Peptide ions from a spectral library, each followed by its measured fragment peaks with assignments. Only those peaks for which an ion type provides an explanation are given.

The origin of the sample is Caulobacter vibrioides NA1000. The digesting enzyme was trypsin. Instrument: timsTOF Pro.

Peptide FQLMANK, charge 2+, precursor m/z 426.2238
259.11: 11 = b2-NH3
261.16: 31 = y2
276.13: 9 = b2
315.17: 27 = y3-NH3
332.19: 39 = y3
372.19: 13 = b3-NH3
463.23: 57 = y4
559.30: 10 = y5-NH3
574.28: 9 = b5-NH3
576.31: 100 = y5
687.35: 70 = y6-NH3
704.38: 19 = y6
Match confidence: secure

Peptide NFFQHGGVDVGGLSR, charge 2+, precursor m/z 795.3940
234.12: 1 = a2
409.18: 4 = b3
489.27: 1 = y5
537.24: 1 = b4
588.35: 5 = y6
646.31: 4 = a5
674.31: 5 = b5
859.45: 1 = y9
916.49: 5 = y10
1002.43: 1 = b9
1053.54: 13 = y11
1181.59: 3 = y12
1328.68: 4 = y13
1475.74: 3 = y14
1589.78: 100 = precursor
Match confidence: secure